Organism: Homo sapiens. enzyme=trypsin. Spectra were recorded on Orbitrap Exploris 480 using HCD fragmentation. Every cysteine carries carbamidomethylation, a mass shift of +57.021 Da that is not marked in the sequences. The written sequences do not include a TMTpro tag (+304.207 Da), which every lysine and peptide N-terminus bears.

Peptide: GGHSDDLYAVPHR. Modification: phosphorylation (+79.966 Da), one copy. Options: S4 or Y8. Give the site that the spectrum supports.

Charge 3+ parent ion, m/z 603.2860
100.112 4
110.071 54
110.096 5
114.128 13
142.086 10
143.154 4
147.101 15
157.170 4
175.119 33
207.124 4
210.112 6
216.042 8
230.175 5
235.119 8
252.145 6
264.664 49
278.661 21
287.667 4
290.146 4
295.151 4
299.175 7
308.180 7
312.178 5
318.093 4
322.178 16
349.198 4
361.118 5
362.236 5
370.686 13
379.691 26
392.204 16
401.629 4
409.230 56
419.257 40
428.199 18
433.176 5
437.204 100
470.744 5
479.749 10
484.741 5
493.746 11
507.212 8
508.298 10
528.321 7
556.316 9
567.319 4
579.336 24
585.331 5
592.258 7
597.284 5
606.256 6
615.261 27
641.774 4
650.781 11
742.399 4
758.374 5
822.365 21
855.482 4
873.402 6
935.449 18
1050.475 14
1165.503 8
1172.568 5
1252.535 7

Modification site Y8, peptide GGHSDDLY(ph)AVPHR. The signal assigned to b5++ at 379.691, b6++ at 437.204 and y6 at 822.365 is compatible with Y8 and not with S4.

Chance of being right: 0.99
Assignments:
imm H 110.071
y1 175.119
PH-CO internal 207.124
imm Y(ph) 216.042
PH internal 235.119
b3++ 278.661
y2-NH3 295.151
y2 312.178
SDD internal 318.093
b4++ 322.178
b1 362.236
b5-H2O++ 370.686
b5++ 379.691
y3-NH3 392.204
y3 409.230
b2 419.257
b6-H2O++ 428.199
b6++ 437.204
b7-H2O++ 484.741
b7++ 493.746
y4 508.298
a3 528.321
b3 556.316
y5 579.336
p-H2O+++ 597.284
b8-H2O++ 606.256
b8++ 615.261
b9-H2O++ 641.774
b9++ 650.781
b5 758.374
y6 822.365
b6 873.402
y7 935.449
y8 1050.475
y9 1165.503
y10 1252.535